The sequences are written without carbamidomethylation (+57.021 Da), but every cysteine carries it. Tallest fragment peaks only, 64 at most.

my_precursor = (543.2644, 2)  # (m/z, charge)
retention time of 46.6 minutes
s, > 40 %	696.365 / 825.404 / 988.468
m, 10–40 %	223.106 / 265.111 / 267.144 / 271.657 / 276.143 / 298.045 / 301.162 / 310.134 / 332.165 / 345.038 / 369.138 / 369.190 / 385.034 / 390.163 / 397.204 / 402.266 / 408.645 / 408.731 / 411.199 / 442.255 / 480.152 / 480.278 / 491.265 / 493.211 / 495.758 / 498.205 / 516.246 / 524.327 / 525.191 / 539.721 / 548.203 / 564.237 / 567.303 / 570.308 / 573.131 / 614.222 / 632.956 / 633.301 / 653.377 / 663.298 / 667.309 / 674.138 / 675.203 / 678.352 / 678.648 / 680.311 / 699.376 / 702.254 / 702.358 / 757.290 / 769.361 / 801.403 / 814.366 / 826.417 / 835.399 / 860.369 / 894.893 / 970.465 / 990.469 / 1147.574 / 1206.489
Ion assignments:
* 397.204 = y3 +SYK
* 696.365 = y5 +WI
* 825.404 = y6 +E
* 988.468 = y7 +Y
* 390.163 = b3 +PYE
* 678.352 = y5-H2O
* 970.465 = y7-H2O
Likeliest peptide: PYEWISYK
Estimated confidence: uncertain, 50%
Not ruled out: PYEWLSYK (uncertain, 50%)
Precursor neutral mass: 1084.514 Da

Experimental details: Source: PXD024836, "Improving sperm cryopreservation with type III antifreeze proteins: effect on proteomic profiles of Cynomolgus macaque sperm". Experimental condition: organism: Macaca fascicularis; material: sperm. Enzyme used for proteolysis: trypsin. The instrument in this experiment was timsTOF Pro.